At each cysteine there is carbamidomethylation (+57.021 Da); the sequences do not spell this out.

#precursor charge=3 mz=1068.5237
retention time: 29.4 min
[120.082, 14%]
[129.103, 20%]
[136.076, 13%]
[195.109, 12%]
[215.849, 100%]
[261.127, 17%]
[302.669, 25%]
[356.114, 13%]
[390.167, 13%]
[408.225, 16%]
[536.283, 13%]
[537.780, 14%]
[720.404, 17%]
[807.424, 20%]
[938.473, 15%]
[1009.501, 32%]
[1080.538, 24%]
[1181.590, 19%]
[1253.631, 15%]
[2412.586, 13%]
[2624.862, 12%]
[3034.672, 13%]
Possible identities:
  M[Oxidation]IEAKPGIAFVEYGDEGQATAAMSALQNFK	90%
Modified residues: oxidation on M1
Molecular formula: C141H219N35O46S2
Calculated mass: 3202.5315 Da
Mass error: +5.5 ppm
Explained intensity: 55%
Cleavages seen: 11 of 29
Protein: RRM domain-containing protein (LOC100841222, I1HLM8)
Position in protein: 208-237
Observed mass: 3202.549 Da
Ion assignments:
imm. F	120.082
y(1)-H2O	129.103
imm. Y	136.076
b(2)	261.127
b(3)	390.167
y(3)	408.225
y(4)	536.283
b(10)++	537.780
y(6)	720.404
y(7)	807.424
y(8)	938.473
y(9)	1009.501
y(10)	1080.538
y(11)	1181.590

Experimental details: Taxonomy: Brachypodium distachyon. Sample conditions: material: leaf; health: healthy; extract: co-immunoprecipitation eluate, in-gel trypsin digest. Enzymatic digestion was performed using trypsin. Fragment spectra were generated by HCD and measured on Q Exactive HF.